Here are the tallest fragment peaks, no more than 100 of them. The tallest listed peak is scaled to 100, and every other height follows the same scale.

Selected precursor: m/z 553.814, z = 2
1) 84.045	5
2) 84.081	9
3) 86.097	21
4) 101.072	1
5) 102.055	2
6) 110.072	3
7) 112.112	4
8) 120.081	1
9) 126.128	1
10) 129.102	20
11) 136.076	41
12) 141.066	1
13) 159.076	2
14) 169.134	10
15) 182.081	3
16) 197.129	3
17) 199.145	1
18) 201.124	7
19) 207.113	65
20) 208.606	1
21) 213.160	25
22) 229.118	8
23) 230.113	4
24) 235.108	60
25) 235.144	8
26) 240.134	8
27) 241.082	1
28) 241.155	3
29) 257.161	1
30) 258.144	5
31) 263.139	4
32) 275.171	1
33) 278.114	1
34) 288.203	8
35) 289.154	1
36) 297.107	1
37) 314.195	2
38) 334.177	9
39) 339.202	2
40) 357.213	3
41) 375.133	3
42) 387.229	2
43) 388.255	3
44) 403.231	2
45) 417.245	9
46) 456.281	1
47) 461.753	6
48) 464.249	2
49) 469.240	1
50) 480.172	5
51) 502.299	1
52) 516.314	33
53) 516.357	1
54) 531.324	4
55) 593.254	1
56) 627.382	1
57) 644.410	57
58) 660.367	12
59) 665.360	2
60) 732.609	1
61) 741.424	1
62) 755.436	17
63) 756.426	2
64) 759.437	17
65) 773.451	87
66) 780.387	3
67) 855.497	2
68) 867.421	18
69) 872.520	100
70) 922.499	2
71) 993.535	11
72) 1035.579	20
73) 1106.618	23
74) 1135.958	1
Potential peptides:
#1 AYVEKVERL	high, 99%
PTMs: none
Molecular formula: C50H83N13O15
Theoretical neutral mass: 1105.6132 Da
Intensity explained: 77%
Bonds covered: 7 of 8
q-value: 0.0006
Protein: Angiomotin-like protein 2 (AMOTL2, Q9Y2J4)
Taxon: Homo sapiens
Neutral mass: 1105.613 Da
Peak assignments: 872.52 y7 | 773.45 y6 | 207.11 a2 | 235.11 b2 | 644.41 y5 | 136.08 imm(Y) | 516.31 y4 | 1106.62 precursor | 86.10 imm(L/I) | 1035.58 y8 | 755.44 y6-H2O | 417.25 y3 | 84.08 imm(K-NH3) | 334.18 b3 | 229.12 int VE | 240.13 int EK-H2O | 288.20 y2 | 235.14 int YV-CO | 201.12 int VE-CO | 84.05 imm(E-H2O) | 258.14 int EK | 263.14 int YV | 357.21 int VEK | 855.50 y7-NH3 | 387.23 y6++ | 756.43 y6-NH3 | 314.20 y5-NH3++ | 339.20 int VEK-H2O | 102.06 imm(E) | 456.28 int VEKV | 627.38 y5-NH3

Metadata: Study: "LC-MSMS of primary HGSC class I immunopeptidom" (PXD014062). The sample originates from Homo sapiens. Recorded for this sample: material: ovarian tumor tissue; clinical group: high-grade serous ovarian carcinoma; extract: MHC class I immunoprecipitated peptides (W6/32). Which protease was used? None; the peptides were measured undigested. Mass spectrometer: Q Exactive HF.